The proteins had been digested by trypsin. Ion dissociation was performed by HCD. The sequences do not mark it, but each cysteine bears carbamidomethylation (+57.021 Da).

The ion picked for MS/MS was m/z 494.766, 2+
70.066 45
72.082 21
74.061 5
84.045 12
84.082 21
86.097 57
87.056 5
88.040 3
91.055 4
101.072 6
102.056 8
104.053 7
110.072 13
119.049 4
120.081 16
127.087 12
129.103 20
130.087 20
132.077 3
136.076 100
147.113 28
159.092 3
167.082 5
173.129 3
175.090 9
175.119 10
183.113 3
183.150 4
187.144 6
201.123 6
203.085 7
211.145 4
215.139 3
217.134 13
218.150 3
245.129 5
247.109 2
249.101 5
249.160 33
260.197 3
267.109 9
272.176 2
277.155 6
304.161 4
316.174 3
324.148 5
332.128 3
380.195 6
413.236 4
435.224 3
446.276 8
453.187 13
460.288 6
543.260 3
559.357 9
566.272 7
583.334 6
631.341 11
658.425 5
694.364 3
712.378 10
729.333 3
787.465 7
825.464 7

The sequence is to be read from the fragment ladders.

For precursor m/z 494.766 and charge 2+: neutral mass 987.517 Da.

y series | from C-terminus | start H2O + H+ (19.018):
y1 147.113: +128.095 = K
y2 260.197: +113.084 = L/I
y3 446.276: +186.079 = W
y4 583.334: +137.058 = H
y5 712.378: +129.044 = E
y6 825.464: +113.086 = L/I
Gap from the last y ion to MH+: 163.06 = Y

Reading from the N-terminal end, the b series starts at a proton (1.007):
b2 277.155: +276.148 = tentatively L/I + Y, order unknown
b4 543.260: +266.105 = tentatively E + H, order unknown
b5 729.333: +186.073 = W
From the final b ion to the whole peptide (MH+ minus water): 241.18 = tentatively K + L/I, order unknown

The matched peptide is YLEHWIK, calculated mass 987.518 Da. Telling L from I takes more than these masses.

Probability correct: 99%
Assigned peaks: 136.076: imm(Y), 86.097: imm(L/I), 249.160: a2+, 147.113: y1+, 84.082: imm(K-NH3), 130.087: y1-NH3+, 129.103: y1-H2O+, 110.072: imm(H), 453.187: internal-EHW, 84.045: imm(E-H2O), 712.378: y5+, 267.109: internal-EH, 446.276: y3+, 102.056: imm(E), 566.272: internal-LEHW, 825.464: y6+, 277.155: b2+, 583.334: y4+, 380.195: internal-LEH, 324.148: internal-HW, 413.236: y6++, 159.092: imm(W), 260.197: y2+, 694.364: y5-H2O+, 543.260: b4+, 729.333: b5+